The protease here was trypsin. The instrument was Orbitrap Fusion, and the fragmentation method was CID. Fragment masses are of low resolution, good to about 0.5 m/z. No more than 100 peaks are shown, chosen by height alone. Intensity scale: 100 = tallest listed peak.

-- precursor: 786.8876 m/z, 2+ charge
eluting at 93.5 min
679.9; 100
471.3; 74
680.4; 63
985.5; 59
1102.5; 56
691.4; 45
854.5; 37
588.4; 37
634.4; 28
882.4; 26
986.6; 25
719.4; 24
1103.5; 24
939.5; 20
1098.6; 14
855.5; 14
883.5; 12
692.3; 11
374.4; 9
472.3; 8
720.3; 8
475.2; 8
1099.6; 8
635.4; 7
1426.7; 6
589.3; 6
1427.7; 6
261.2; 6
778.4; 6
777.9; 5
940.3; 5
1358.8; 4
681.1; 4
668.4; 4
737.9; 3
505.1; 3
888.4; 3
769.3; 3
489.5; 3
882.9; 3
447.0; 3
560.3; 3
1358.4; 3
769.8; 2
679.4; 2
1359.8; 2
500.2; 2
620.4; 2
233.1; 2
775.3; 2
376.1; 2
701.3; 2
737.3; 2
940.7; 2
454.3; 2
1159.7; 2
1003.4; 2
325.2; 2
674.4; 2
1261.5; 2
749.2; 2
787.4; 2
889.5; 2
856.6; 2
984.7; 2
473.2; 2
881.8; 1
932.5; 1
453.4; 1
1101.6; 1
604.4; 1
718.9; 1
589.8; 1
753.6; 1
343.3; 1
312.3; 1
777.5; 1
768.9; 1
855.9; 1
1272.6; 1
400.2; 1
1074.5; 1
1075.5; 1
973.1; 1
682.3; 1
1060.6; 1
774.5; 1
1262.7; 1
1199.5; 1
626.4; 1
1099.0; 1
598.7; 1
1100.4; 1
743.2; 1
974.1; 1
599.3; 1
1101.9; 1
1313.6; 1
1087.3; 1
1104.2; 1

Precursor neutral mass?
In daltons, 1571.761, from (m/z − 1.00728) × 2.

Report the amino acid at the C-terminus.
That is lysine (K).

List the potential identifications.
VDPYIMYGYPNLK
Match probability: 0.99

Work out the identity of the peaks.
374.4 y3, 454.3 y4-NH3, 471.3 y4, 472.3 y4 M+1, 475.2 b4, 560.3 a5, 588.4 b5, 589.3 b5 M+1, 634.4 y5, 635.4 y5 M+1, 679.9 y11++, 691.4 y6, 692.3 y6 M+1, 701.3 b6-H2O, 719.4 b6, 720.3 b6 M+1, 737.3 y12++, 777.9 precursor-H2O++, 854.5 y7, 855.5 y7 M+1, 882.4 b7, 939.5 b8, 940.3 b8 M+1, 985.5 y8, 986.6 y8 M+1, 1098.6 y9, 1102.5 b9, 1103.5 b9 M+1, 1358.8 y11, 1359.8 y11 M+1, 1426.7 b12, 1427.7 b12 M+1

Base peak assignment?
m/z 679.9, ion y11++, the last 11 residues (PYIMYGYPNLK), charge 2+.